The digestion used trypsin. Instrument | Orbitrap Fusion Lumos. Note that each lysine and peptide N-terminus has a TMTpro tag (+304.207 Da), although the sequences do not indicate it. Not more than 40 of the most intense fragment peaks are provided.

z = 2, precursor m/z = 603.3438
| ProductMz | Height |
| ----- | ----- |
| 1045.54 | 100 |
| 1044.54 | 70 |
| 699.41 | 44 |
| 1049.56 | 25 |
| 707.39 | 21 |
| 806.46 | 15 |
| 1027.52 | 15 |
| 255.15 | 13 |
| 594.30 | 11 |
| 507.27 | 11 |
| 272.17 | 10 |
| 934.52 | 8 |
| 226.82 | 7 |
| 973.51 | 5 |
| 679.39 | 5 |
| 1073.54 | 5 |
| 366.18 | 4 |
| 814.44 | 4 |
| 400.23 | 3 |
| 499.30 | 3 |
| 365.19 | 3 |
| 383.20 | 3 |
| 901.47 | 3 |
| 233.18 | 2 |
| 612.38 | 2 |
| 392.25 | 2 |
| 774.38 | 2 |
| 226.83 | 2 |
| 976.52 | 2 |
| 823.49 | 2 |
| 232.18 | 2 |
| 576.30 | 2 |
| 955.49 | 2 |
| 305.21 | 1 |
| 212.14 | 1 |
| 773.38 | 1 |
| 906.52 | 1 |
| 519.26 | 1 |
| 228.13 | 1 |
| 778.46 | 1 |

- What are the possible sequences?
  SDSIVQPR
Match confidence: almost certain, 99%

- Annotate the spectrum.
  255.15 (y2-NH3), 272.17 (y2), 305.21 (tag ion), 383.20 (y3-NH3), 392.25 (b1), 400.23 (y3), 499.30 (y4), 507.27 (b2), 576.30 (b3-H2O), 594.30 (b3), 612.38 (y5), 679.39 (a4), 699.41 (y6), 707.39 (b4), 778.46 (a5), 806.46 (b5), 814.44 (y7), 906.52 (a6), 934.52 (b6)

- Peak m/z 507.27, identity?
  m/z 507.27 represents b2, namely the first 2 residues (SD), charge 1+.

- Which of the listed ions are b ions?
  b1, b2, b3, b4, b5 and b6.

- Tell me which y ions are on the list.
  y2, y3, y4, y5, y6 and y7.

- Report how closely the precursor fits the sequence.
  m/z calculated: 603.3441. Resulting error: -0.5 ppm.